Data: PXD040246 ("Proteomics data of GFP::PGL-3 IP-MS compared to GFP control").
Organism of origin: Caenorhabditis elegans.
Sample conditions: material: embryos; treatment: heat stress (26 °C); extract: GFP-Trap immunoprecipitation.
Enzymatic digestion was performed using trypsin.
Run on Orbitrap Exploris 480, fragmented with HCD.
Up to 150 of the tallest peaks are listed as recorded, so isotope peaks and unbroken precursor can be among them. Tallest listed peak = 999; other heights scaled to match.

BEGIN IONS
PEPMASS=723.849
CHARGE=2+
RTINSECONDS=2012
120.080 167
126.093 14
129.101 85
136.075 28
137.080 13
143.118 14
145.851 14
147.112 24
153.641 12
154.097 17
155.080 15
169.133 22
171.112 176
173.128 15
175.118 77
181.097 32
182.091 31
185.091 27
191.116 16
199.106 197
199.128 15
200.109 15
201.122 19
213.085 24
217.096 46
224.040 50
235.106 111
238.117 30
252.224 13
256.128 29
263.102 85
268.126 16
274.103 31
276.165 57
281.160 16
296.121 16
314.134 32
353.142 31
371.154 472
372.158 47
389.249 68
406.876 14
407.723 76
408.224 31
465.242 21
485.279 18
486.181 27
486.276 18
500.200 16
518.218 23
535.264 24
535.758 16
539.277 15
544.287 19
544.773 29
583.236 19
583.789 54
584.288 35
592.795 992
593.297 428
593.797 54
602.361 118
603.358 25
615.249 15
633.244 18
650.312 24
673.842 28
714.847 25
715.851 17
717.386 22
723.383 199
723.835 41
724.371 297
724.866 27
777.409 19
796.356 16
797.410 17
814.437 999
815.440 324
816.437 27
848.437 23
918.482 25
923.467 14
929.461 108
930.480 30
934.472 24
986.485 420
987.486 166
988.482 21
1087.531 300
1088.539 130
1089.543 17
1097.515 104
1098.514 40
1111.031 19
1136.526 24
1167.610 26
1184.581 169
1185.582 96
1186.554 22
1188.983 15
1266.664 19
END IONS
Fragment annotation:
y1	175.118
y2	276.165
y3	389.249
y5	602.361
y6	717.386
y7	814.437
y7^2	407.723
y8	929.461
y8^2	465.242
y9	986.485
y10	1087.531
y11	1184.581
y11^2	592.795
y12^2	650.312
b2	263.102
b5	518.218
b6	633.244
y7-NH3	797.410
y10-H2O^2	535.264
y10-NH3^2	535.758
y11-H2O^2	583.789
a2	235.106
p-H2O^2	714.847
int PT-CO	171.112
int PT-H2O	181.097
int DP-CO	185.091
int PT	199.106
int DP	213.085
int PTG-H2O	238.117
int PTG	256.128
int TGD	274.103
int DPT-H2O	296.121
int DPT	314.134
int DPTG	371.154
int PDNVI	539.277
int PTGDPD	583.236
imm F	120.080
int PT M+1	200.109
int DPTG M+1	372.158
y7^2 M+1	408.224
y11-H2O^2 M+1	584.288
y11^2 M+1	593.297
y11^2 M+2	593.797
y7 M+1	815.440
y7 M+2	816.437
y9 M+1	987.486
y9 M+2	988.482
y10 M+1	1088.539
y10 M+2	1089.543
y11 M+1	1185.582
Top candidate: FDPTGDPDNVITR, 0.99
Calculated monoisotopic mass: 1445.6787 Da
Backbone bonds with an ion: 11 of 12
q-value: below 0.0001
Organism: Caenorhabditis elegans
Order not fixed by the main ion series: N9-V10